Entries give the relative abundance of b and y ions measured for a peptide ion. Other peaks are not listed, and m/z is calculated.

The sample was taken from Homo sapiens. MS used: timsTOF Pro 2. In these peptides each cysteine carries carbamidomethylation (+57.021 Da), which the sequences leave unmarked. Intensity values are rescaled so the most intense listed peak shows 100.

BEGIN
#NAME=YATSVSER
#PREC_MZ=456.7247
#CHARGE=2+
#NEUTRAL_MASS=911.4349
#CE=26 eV
#peak_mz,intensity,Ion
235.11,4,b2
304.16,9,y2
336.16,7,b3
391.19,9,y3
423.19,5,b4
577.29,49,y5
678.34,100,y6
END

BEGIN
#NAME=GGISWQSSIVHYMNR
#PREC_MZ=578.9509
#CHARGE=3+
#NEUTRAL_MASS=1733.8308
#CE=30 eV
#peak_mz,intensity,Ion
315.17,100,b4
466.74,54,y7(2+)
501.25,31,b5
510.26,68,y8(2+)
553.77,46,y9(2+)
583.27,50,y4
617.80,71,y10(2+)
710.84,49,y11(2+)
780.87,32,b14(2+)
803.37,46,b8
810.90,55,y13(2+)
932.48,37,y7
1019.51,47,y8
1106.54,13,y9
END

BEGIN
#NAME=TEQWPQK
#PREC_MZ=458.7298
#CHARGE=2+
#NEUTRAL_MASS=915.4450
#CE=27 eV
#peak_mz,intensity,Ion
275.17,38,y2
359.16,15,b3
372.22,15,y3
545.24,27,b4
558.30,100,y4
642.29,60,b5
686.36,48,y5
815.40,27,y6
END

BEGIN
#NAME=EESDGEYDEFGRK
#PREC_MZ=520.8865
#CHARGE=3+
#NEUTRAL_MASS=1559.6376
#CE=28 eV
#peak_mz,intensity,Ion
457.72,71,y7(2+)
507.30,100,y4
608.27,32,y10(2+)
636.35,80,y5
751.37,38,y6
914.44,64,y7
1043.48,58,y8
END

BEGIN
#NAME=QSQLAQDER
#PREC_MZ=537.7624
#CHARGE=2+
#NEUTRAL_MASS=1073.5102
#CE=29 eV
#peak_mz,intensity,Ion
216.10,16,b2
304.16,13,y2
419.19,16,y3
457.24,10,b4
547.25,34,y4
618.28,100,y5
731.37,32,y6
859.43,13,y7
946.46,19,y8
END

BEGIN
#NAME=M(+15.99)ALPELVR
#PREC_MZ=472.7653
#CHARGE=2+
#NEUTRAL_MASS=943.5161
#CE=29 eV
#peak_mz,intensity,Ion
219.08,25,b2
332.16,55,b3
387.27,26,y3
516.31,47,y4
558.26,19,b5
613.37,100,y5
726.45,41,y6
797.49,47,y7
END

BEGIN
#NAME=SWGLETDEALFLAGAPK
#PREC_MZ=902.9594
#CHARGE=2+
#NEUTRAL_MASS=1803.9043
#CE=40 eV
#peak_mz,intensity,Ion
244.17,100,y2
274.12,39,b2
315.20,32,y3
331.14,23,b3
372.22,18,y4
443.26,21,y5
444.22,18,b4
556.35,9,y6
573.27,7,b5
703.41,25,y7
816.50,32,y8
887.53,23,y9
1131.60,7,y11
END

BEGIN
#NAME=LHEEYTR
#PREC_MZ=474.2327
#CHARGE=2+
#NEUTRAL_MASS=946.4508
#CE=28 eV
#peak_mz,intensity,Ion
251.15,19,b2
380.19,6,b3
439.23,17,y3
509.24,17,b4
568.27,46,y4
672.30,9,b5
697.32,100,y5
834.37,14,y6
END

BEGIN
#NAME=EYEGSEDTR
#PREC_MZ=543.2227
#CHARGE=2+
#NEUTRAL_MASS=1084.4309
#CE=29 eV
#peak_mz,intensity,Ion
276.17,58,y2
293.11,24,b2
391.19,100,y3
520.24,10,y4
607.27,42,y5
664.29,55,y6
793.33,42,y7
END